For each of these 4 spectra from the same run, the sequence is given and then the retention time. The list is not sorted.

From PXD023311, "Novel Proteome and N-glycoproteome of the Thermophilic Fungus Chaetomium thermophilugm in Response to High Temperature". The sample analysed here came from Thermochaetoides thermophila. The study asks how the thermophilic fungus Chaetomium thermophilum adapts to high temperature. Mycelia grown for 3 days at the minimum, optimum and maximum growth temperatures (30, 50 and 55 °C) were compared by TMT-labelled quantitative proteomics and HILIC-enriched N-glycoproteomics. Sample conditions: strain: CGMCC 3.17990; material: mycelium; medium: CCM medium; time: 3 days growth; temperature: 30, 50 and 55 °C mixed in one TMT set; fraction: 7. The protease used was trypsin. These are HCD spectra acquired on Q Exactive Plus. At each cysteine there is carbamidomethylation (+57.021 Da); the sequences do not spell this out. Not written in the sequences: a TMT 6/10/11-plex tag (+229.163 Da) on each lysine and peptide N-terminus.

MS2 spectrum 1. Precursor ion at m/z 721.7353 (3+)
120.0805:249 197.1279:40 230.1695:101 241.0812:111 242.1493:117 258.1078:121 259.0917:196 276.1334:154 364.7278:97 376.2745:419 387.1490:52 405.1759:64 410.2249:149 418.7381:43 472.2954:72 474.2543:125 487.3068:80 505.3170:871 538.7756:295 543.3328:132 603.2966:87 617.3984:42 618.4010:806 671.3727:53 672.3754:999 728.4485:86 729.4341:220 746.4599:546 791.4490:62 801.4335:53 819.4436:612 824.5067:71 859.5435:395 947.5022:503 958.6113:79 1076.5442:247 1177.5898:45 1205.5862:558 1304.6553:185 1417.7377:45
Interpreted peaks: b4 = 672.3754, y2 = 505.3170, y3 = 618.4010, b5 = 819.4436, b8 = 1205.5862, y4 = 746.4599, b6 = 947.5022, y1 = 376.2745, y5 = 859.5435, immonium F = 120.0805, b7 = 1076.5442, y4-NH3 = 729.4341, internal-EE = 259.0917, b9 = 1304.6553, internal-FQ = 276.1334, b3 = 543.3328, internal-QE = 258.1078, internal-LQ = 242.1493, internal-EE-H2O = 241.0812, intact tag = 230.1695, y4-H2O^2 = 364.7278, y4-H2O = 728.4485, y2-H2O = 487.3068, y6 = 958.6113, b2 = 472.2954, internal-EFQ = 405.1759, a5 = 791.4490, b5-H2O = 801.4335, internal-QEE = 387.1490, b10 = 1417.7377, a8 = 1177.5898
Sequences that fit: {"LEAEFQEEVLQLEK": 0.99}
Elution time: 34.0 minutes

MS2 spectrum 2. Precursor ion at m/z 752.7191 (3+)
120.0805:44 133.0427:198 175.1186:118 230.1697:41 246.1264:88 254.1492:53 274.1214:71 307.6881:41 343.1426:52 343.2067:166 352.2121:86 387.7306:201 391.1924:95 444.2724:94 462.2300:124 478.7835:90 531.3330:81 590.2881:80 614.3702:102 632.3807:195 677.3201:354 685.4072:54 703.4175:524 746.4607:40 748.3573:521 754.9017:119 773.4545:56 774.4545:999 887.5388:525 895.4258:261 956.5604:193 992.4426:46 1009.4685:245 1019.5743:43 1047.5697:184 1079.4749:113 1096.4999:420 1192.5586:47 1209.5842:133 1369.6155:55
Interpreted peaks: b6 = 774.4545, b7 = 887.5388, b5 = 703.4175, y7 = 748.3573, y10 = 1096.4999, y6 = 677.3201, y8 = 895.4258, y9 = 1009.4685, immonium C(cam) = 133.0427, b4 = 632.3807, b8 = 1047.5697, y11 = 1209.5842, y4 = 462.2300, y1 = 175.1186, y10-NH3 = 1079.4749, b4-H2O = 614.3702, y3 = 391.1924, internal-LC-CO = 246.1264, b3 = 531.3330, y5 = 590.2881, internal-LC = 274.1214, y12 = 1369.6155, b5-H2O = 685.4072, y11-NH3 = 1192.5586, y9-NH3 = 992.4426, immonium F = 120.0805, a8 = 1019.5743, intact tag = 230.1697, a6 = 746.4607
Sequences that fit: {"STLTAALCLSNFASQASER": 0.99}
Elution time: 31.9 minutes

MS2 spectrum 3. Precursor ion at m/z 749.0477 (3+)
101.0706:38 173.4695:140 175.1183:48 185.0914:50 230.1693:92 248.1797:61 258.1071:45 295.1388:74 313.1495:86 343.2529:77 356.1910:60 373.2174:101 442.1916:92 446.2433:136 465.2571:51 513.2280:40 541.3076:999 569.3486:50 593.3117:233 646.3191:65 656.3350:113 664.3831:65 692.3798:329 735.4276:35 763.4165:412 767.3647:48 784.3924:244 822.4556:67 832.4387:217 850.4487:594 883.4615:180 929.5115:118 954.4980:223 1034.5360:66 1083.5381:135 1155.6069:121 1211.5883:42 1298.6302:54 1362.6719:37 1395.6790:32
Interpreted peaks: y5 = 541.3076, b6 = 850.4487, b5 = 763.4165, b4 = 692.3798, y7 = 784.3924, b3 = 593.3117, y9 = 954.4980, b6-H2O = 832.4387, y8 = 883.4615, b2 = 446.2433, y10 = 1083.5381, y6 = 656.3350, y3 = 373.2174, intact tag = 230.1693, internal-PSQE = 442.1916, internal-PSQ = 313.1495, internal-PSQ-H2O = 295.1388, a6 = 822.4556, b8 = 1034.5360, a4 = 664.3831, y3-NH3 = 356.1910, y12 = 1298.6302, internal-SP = 185.0914, y7-NH3 = 767.3647, y1 = 175.1183, internal-QE = 258.1071, y11 = 1211.5883, internal-PSQEA = 513.2280, immonium Q = 101.0706, b11 = 1362.6719, y13 = 1395.6790
Sequences that fit: {"TDFVASPSQEAVQDPAPTR": 0.99}
Elution time: 17.7 minutes

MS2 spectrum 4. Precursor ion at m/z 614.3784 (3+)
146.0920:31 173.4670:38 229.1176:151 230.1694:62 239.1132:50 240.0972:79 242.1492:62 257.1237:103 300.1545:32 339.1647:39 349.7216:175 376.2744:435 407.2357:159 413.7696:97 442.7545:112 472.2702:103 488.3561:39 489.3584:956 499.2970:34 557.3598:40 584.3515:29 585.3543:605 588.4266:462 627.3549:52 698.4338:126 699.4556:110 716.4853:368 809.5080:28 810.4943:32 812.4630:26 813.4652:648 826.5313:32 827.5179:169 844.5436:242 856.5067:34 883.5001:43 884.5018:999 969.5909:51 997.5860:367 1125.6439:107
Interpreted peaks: b8 = 884.5018, y2 = 489.3584, b7 = 813.4652, b5 = 585.3543, y3 = 588.4266, y1 = 376.2744, y4 = 716.4853, b9 = 997.5860, y5 = 844.5436, y5-NH3 = 827.5179, internal-LD = 229.1176, b6 = 698.4338, y4-NH3 = 699.4556, b10 = 1125.6439, b4 = 472.2702, internal-QQ = 257.1237, internal-IQ = 242.1492, intact tag = 230.1694, a9 = 969.5909, a5 = 557.3598, a8 = 856.5067, internal-LDA = 300.1545
Sequences that fit: {"GAGGLLDAIQQVLK": 0.99}
Elution time: 35.7 minutes